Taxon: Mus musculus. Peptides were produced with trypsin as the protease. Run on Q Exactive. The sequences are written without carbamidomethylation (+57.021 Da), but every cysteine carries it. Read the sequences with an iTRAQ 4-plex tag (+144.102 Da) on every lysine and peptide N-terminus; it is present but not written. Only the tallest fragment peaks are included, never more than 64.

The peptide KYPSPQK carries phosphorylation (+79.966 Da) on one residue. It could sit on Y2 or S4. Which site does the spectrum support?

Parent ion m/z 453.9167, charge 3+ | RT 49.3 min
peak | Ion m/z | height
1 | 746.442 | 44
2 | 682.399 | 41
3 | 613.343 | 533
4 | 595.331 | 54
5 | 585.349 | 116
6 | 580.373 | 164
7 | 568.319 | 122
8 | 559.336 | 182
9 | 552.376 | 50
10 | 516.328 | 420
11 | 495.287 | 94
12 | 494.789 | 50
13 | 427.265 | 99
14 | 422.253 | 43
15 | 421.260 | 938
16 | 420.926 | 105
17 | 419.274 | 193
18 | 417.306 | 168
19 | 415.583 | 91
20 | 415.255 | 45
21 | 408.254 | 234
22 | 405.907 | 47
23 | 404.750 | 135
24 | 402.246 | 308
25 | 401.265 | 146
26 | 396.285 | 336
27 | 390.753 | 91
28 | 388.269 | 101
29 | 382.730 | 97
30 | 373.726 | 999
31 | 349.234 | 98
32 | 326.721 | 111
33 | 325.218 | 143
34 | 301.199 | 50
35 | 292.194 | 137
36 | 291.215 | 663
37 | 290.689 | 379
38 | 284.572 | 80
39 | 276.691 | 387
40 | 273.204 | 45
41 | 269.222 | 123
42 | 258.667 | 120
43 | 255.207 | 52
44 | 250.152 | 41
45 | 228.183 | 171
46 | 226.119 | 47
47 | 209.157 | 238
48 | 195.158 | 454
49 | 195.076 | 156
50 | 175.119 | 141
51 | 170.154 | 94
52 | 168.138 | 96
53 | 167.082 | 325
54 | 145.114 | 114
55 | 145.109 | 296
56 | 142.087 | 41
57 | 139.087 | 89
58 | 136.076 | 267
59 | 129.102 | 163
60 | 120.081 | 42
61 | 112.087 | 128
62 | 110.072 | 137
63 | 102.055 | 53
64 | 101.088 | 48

With the modification on S4 there is a fit to b2++ at 290.689 and b2 at 580.373; with it on Y2 there is not. So it is S4: KYPS[Phospho]PQK.

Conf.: confident, 99%
Fragment ions:
- y1, 291.215
- y2, 419.274
- y3, 516.328
- y3++, 258.667
- b1, 417.306
- b1++, 209.157
- b2, 580.373
- b2++, 290.689
- y1-H2O, 273.204
- y2-H2O, 401.265
- y2-NH3, 402.246
- y3-NH3++, 250.152
- y4-H3PO4, 585.349
- y5-H3PO4, 682.399
- b4-H3PO4, 746.442
- b4-H3PO4++, 373.726
- b5-H3PO4++, 422.253
- a2, 552.376
- parent-H3PO4+++, 421.260
- PQ internal, 226.119
- Y immonium, 136.076
- whole tag, 145.109